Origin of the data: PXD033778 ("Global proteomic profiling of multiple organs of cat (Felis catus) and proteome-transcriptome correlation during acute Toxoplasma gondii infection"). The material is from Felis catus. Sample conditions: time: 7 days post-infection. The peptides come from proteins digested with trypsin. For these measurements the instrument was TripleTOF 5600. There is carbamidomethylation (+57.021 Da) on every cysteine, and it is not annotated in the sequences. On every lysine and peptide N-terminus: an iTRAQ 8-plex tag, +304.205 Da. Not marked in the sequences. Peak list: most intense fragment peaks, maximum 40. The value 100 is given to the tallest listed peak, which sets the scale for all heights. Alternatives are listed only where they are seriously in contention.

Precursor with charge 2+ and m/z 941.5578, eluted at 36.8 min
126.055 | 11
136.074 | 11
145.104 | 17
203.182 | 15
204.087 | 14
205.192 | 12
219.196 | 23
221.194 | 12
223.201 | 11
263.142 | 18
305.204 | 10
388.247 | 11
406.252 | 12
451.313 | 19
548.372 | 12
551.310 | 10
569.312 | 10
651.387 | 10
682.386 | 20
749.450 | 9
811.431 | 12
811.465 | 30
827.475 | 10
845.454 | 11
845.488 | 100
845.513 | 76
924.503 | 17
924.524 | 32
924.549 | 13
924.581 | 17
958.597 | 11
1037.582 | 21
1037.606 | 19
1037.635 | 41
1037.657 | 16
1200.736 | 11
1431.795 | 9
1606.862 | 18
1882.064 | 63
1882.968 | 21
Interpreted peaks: 845.513 = y5; 924.524 = b5; 811.465 = b4; 1037.606 = b6; 451.313 = y1; 406.252 = b1; 136.074 = Y immonium; 1200.736 = y8; 958.597 = y6; 827.475 = y5-H2O; 651.387 = y3; 551.310 = b2-H2O; 569.312 = b2; 1431.795 = b10
Match: TYIELLPPAEK 0.99
Mods: only the fixed ones
Monoisotopic mass: 1881.1073 Da
Share of listed intensity explained: 33%
Bond coverage: 8 of 10
Neutral mass: 1881.101 Da
Order not shown by the fragments: A9-E10